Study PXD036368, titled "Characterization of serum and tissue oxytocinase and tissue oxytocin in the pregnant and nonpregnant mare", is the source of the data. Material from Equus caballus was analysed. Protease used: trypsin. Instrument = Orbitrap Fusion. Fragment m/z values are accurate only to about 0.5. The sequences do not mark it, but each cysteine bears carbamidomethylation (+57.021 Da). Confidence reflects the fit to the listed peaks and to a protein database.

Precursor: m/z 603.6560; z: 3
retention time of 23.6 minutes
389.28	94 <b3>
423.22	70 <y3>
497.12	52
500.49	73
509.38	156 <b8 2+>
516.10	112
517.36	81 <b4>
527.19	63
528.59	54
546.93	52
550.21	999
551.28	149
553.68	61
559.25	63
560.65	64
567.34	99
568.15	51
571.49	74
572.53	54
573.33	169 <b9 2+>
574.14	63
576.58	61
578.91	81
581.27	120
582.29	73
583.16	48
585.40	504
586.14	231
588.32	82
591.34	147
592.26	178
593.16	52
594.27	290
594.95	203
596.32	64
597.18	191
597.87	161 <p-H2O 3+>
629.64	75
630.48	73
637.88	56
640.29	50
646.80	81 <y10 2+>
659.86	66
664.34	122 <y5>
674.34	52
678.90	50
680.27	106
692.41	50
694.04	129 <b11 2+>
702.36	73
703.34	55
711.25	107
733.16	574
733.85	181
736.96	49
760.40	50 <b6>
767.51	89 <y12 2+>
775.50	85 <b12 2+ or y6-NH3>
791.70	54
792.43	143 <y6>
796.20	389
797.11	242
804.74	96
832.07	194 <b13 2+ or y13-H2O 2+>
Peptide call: KFIQDQQEQIQYLK 99%
Mods: none | Explained intensity: 19% | Measured neutral mass: 1807.946 Da | Order not fixed by the main ion series: K1-F2, D5-Q6, Q7-E8, I10-Q11, Y12-K14